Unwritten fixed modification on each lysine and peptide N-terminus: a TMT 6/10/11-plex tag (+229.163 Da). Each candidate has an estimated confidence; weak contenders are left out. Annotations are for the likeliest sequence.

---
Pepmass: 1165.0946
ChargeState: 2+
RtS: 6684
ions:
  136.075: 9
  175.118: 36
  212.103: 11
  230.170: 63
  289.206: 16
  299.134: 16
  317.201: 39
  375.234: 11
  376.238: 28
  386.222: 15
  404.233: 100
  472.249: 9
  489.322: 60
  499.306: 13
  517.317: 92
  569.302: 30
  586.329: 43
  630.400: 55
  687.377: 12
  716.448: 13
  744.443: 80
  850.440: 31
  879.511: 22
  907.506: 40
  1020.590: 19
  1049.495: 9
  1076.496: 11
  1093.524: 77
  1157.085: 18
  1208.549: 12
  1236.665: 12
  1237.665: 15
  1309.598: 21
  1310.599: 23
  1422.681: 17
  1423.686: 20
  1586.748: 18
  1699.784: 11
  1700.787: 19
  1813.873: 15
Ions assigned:
175.118: y1 +R
375.234: y3 +SL
586.329: y5 +PN
687.377: y6 +T
850.440: y7 +Y
1093.524: y9 +NE
1208.549: y10 +D
1309.598: y11 +T
1422.681: y12 +L
1699.784: y14 +NY
317.201: b1 +S
404.233: b2 +S
517.317: b3 +I
630.400: b4 +L
744.443: b5 +N
907.506: b6 +Y
1020.590: b7 +L
1236.665: b9 +TD
472.249: y4-NH3
569.302: y5-NH3
1076.496: y9-NH3
386.222: b2-H2O
499.306: b3-H2O
289.206: a1
376.238: a2
489.322: a3
716.448: a5
879.511: a6
212.103: internal PN
299.134: internal PNS
136.075: imm Y
230.170: whole tag
1237.665: b9 M+1
1310.599: y11 M+1
1423.686: y12 M+1
1700.787: y14 M+1
Possible identities:
1. SSILNYLTDNEYTPNSLR | 0.99
Modifications: only the fixed ones | Calculated mass: 2328.1800 Da | Precursor error: -2.3 ppm | Cleavages seen: 14 of 17 | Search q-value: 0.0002 | Observed mass: 2328.175 Da | Stretches of unproven order: N10-E11, P14-N15, S16-L17

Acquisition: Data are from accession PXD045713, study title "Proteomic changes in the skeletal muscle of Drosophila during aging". Species sampled: Drosophila melanogaster. Proteolysis: trypsin. Which instrument and fragmentation? Orbitrap Fusion and HCD.